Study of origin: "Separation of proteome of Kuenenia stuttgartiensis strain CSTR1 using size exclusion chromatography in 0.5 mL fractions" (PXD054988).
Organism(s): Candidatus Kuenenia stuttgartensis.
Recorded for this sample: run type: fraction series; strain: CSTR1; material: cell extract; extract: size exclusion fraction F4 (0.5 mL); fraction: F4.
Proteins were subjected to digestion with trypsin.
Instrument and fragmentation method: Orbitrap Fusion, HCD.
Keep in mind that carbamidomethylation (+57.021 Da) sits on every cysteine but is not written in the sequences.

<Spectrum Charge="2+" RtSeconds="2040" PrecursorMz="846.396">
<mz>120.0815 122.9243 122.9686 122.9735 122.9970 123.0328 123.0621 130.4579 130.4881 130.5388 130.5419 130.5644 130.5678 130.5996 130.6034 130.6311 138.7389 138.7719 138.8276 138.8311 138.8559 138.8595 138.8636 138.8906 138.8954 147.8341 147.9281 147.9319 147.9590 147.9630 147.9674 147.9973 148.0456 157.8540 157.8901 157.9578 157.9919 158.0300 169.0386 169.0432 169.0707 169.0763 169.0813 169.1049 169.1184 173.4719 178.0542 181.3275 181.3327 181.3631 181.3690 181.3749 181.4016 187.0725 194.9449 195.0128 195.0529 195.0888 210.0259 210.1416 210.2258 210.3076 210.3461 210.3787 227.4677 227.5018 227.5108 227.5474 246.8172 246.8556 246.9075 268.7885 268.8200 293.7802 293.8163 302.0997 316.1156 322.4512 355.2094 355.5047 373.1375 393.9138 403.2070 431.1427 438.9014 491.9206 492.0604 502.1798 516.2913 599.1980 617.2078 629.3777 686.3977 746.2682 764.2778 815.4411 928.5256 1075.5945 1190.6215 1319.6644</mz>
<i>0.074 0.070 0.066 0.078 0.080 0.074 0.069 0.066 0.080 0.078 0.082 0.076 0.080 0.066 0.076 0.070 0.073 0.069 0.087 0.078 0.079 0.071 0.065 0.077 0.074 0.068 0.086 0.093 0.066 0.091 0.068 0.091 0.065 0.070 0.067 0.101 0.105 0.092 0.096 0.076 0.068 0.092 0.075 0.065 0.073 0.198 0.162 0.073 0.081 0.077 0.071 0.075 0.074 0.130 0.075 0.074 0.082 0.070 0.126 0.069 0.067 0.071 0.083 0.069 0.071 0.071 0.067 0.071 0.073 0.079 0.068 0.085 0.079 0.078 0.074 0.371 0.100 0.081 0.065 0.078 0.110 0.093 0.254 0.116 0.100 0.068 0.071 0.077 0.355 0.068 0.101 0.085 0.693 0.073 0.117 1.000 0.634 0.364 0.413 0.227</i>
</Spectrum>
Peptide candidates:
#1 ADDAEDFIEGIINNR (prob. 0.99)
Explained intensity: 46% | Cleavages seen: 11 of 14 | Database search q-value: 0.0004 | Precursor neutral mass: 1690.777 Da | Order not shown by the fragments: A1-D2, N13-R15
Marked peaks: 120.08 (immonium F), 187.07 (b2), 302.10 (b3), 316.12 (internal DAE), 373.14 (b4), 403.21 (y3), 431.14 (internal DDAE), 502.18 (b5), 516.29 (y4), 599.20 (b6-18), 617.21 (b6), 629.38 (y5), 686.40 (y6), 746.27 (b7-18), 764.28 (b7), 815.44 (y7), 928.53 (y8), 1075.59 (y9), 1190.62 (y10), 1319.66 (y11)